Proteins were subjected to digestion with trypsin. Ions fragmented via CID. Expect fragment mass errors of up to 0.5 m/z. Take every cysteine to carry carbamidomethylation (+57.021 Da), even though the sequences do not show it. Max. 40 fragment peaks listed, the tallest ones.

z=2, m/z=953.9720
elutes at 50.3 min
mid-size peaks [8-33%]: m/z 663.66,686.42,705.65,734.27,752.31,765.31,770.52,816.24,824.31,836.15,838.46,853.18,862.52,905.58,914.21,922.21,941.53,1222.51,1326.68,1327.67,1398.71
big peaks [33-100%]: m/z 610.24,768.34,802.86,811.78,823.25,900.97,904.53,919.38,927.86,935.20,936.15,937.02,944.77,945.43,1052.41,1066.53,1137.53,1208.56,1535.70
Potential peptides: {"FTFTTTAANGATITSSSTK": 0.90}
PTMs: none; Chemical formula: C82H131N21O31; Mass error: -1.3 ppm; Observed mass: 1905.929 Da
Peak assignments:
610.24 → y6
752.31 → b7-H2O
770.52 → b7
823.25 → b8-H2O
944.77 → precursor-H2O++
1066.53 → y11
1137.53 → y12
1208.56 → y13
1398.71 → b14